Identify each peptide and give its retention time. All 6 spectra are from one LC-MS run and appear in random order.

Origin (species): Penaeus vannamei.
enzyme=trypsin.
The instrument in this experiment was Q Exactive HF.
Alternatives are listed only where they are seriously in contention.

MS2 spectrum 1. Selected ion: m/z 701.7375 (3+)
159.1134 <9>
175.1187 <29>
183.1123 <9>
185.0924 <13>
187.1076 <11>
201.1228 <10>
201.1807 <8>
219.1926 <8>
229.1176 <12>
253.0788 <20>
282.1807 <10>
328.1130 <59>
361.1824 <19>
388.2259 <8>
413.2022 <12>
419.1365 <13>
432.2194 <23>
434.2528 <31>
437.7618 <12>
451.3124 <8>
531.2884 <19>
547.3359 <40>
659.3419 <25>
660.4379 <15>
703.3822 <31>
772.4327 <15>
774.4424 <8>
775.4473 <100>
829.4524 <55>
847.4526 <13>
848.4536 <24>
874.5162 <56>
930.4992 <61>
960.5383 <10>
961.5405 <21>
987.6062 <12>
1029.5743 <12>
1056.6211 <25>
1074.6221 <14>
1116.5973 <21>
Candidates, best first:
1. [+304.2054]-EIIDVLSVTGLQVAGER (confidence 99%)
Interpreted peaks: b(4) (775.45) | y(9) (930.50) | b(5) (874.52) | y(8) (829.45) | b(2) (547.34) | b(1) (434.25) | y(1) (175.12) | y(6) (659.34) | b(7)-H2O (1056.62) | y(4) (432.22) | y(11) (1116.60) | y(3) (361.18) | y(5) (531.29) | y(7) (772.43) | b(7) (1074.62) | internal ID (229.12) | y(10) (1029.57) | b(6) (987.61) | internal SV (187.11) | internal LS (201.12) | internal SV-CO (159.11) | internal LS-H2O (183.11)
RT: 55.9 min

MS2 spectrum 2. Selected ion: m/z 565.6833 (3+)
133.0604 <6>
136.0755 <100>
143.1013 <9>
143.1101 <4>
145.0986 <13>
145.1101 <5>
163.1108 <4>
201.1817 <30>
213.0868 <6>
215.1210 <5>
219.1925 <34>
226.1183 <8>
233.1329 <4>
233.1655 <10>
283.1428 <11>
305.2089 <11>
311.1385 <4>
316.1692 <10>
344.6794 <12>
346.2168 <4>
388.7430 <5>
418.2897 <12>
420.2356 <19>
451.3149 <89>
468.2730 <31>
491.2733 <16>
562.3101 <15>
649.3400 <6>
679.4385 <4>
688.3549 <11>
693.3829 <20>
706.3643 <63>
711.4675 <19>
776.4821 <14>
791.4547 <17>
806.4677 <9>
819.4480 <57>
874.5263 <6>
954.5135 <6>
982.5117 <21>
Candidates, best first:
1. [+304.2054]-YPQLLPDIK[+304.2054] (confidence 99%)
Interpreted peaks: imm. Y (136.08) | y(1) (451.31) | b(1) (468.27) | b(3) (693.38) | y(4) (776.48) | intact tag (305.21) | b(4) (806.47) | y(4)^2 (388.74)
RT: 46.3 min

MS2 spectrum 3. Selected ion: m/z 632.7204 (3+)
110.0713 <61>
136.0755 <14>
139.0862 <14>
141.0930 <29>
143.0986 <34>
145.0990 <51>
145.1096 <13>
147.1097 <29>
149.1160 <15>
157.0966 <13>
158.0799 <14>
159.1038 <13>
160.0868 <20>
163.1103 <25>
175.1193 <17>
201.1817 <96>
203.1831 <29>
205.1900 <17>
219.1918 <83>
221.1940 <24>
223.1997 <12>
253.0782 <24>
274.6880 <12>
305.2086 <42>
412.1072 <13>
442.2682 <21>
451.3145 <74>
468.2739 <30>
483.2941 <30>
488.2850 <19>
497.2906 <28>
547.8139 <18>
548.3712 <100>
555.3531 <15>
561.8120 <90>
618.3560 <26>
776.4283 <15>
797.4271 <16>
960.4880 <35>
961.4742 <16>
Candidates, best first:
1. [+304.2054]-HIITSHELLPK[+304.2054] (confidence 99%)
Interpreted peaks: y(2) (548.37) | b(7)^2 (561.81) | y(1) (451.31) | imm. H (110.07) | intact tag (305.21) | b(6)^2 (497.29) | b(8)^2 (618.36) | b(1) (442.27) | b(6)-H2O^2 (488.29) | b(2) (555.35) | y(2)^2 (274.69)
RT: 32.4 min

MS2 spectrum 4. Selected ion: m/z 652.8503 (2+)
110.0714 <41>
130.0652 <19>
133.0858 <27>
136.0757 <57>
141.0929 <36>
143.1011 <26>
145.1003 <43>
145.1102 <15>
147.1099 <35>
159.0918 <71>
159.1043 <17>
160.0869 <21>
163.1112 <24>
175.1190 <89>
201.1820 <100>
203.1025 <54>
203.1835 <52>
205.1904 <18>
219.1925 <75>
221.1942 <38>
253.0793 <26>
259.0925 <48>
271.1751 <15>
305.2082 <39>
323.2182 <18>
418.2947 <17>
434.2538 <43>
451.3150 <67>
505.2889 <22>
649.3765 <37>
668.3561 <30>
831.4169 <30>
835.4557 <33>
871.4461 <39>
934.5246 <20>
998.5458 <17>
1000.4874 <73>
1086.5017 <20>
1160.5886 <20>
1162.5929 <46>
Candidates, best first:
1. [+304.2054]-EAYYWLR (confidence 98%)
Interpreted peaks: y(1) (175.12) | imm. W (159.09) | imm. Y (136.08) | b(1) (434.25) | y(6) (871.45) | b(4) (831.42) | b(3) (668.36) | b(2) (505.29) | y(2)-NH3 (271.18)
RT: 44.4 min

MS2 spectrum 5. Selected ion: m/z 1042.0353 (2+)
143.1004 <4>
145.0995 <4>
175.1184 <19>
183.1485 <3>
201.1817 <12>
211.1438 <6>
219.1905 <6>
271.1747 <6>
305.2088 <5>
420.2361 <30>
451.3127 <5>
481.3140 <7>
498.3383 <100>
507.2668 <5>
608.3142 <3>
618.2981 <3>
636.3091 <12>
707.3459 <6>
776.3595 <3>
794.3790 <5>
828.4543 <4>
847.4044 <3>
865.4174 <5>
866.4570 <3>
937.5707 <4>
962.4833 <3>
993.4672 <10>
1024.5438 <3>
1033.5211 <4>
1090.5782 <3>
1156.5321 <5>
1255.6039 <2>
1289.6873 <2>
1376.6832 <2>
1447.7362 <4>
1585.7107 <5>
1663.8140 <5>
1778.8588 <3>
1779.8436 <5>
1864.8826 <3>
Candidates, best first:
1. [+304.2054]-DSEASAQYVTNDPIIR (confidence 99%)
Interpreted peaks: y(4) (498.34) | b(1) (420.24) | y(1) (175.12) | b(3) (636.31) | b(7) (993.47) | y(4)-NH3 (481.31) | internal PI (211.14) | b(4) (707.35) | y(2)-NH3 (271.17) | b(12) (1585.71) | b(2) (507.27) | b(5) (794.38) | y(15) (1663.81) | b(8) (1156.53) | b(6) (865.42) | intact tag (305.21) | p-NH3^2 (1033.52) | y(7) (828.45) | y(13) (1447.74) | a(3) (608.31) | internal PI-CO (183.15) | b(3)-H2O (618.30) | y(9) (1090.58) | b(6)-H2O (847.40) | b(5)-H2O (776.36) | y(11) (1289.69) | b(9) (1255.60)
RT: 37.0 min

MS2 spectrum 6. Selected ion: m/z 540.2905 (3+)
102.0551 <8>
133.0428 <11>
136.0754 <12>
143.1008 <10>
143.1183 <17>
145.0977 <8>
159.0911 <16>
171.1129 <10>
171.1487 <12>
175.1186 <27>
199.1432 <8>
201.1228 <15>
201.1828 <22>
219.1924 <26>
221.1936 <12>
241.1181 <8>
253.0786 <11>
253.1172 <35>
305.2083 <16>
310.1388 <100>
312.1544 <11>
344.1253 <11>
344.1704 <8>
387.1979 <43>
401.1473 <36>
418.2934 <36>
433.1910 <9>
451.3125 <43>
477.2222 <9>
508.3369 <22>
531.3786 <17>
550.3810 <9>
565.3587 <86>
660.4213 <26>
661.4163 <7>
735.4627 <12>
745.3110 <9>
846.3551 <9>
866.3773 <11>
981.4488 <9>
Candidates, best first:
1. [+304.2054]-LLELTNEDPDR (confidence 99%)
Interpreted peaks: y(3) (387.20) | b(1) (418.29) | y(1) (175.12) | b(3) (660.42) | b(2) (531.38) | y(6) (745.31) | y(7) (846.36) | imm. E (102.06)
RT: 46.5 min